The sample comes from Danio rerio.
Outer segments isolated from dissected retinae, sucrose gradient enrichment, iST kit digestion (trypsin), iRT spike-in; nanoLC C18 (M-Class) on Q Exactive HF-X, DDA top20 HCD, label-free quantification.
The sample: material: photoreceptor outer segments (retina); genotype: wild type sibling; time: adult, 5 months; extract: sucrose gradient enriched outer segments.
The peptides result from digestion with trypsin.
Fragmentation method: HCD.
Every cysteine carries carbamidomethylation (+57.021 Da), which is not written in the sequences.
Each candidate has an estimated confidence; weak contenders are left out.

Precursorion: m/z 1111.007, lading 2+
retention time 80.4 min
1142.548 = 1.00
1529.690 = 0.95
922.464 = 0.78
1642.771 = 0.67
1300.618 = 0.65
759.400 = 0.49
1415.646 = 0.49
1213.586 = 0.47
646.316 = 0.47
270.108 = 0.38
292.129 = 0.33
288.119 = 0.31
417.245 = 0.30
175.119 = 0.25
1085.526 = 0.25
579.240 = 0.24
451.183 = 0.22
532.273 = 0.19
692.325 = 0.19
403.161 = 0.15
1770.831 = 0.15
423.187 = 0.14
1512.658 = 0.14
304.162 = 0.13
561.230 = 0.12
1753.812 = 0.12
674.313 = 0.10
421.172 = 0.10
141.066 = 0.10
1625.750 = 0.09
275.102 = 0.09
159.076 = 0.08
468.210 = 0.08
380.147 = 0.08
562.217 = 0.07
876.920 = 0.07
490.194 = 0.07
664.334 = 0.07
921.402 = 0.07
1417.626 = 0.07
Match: ASEYQLNDSAGYYLNDLER
ID confidence: almost certain
Alternatives: none
Elemental formula: C96H141N25O36
Backbone bonds with an ion: 17 of 18
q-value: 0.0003
Assigned peaks:
175.119 y1
304.162 y2
417.245 y3
532.273 y4
646.316 y5
759.400 y6
922.464 y7
1085.526 y8
1142.548 y9
1213.586 y10
1300.618 y11
1415.646 y12
1529.690 y13
1642.771 y14
1770.831 y15
159.076 b2
288.119 b3
451.183 b4
579.240 b5
692.325 b6
921.402 b8
1512.658 y13-NH3
1625.750 y14-NH3
1753.812 y15-NH3
876.920 y15-H2O 2+
141.066 b2-H2O
270.108 b3-H2O
561.230 b5-H2O
562.217 b5-NH3
674.313 b6-H2O
423.187 a4
664.334 a6
292.129 int YQ
380.147 int SEY
403.161 int EYQ-H2O
421.172 int EYQ